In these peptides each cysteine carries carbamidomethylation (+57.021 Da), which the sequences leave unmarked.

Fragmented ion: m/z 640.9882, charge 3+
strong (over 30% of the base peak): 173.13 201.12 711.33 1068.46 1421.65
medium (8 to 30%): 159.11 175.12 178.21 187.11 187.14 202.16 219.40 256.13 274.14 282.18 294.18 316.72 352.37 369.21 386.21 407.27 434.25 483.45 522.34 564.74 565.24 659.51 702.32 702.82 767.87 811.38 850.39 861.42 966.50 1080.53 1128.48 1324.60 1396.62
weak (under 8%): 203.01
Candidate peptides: {"ISVSIPDENGNHNHIFK": "near certain, 99%"}
PTMs: none | Molecular formula: C84H129N25O27 | Monoisotopic mass: 1919.9490 Da | Error: -3.2 ppm | Source protein: Uncharacterized protein (Fjoh_0705, A5FM30) | Position in protein: 394-410 | Observed mass: 1919.943 Da
Explained peaks:
294.18  y2
407.27  y3
966.50  y8
1080.53  y9
1324.60  y11
1421.65  y12
711.33  y12²⁺
767.87  y13²⁺
811.38  y14²⁺
201.12  b2
702.32  y12-H2O²⁺
702.82  y12-NH3²⁺
282.18  b3-H2O
369.21  b4-H2O
173.13  a2
159.11  internal SV-CO
187.11  internal SV
256.13  internal SVS-H2O
274.14  internal SVS

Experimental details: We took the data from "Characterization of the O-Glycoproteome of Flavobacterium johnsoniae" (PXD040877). Source species: Flavobacterium johnsoniae UW101. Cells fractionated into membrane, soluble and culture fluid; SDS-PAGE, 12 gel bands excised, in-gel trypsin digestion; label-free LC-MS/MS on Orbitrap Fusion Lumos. The sample: strain: UW101; extract: SDS-PAGE gel bands, trypsin digest. The proteins had been digested by trypsin. Measurements were performed with Orbitrap Fusion Lumos as the instrument.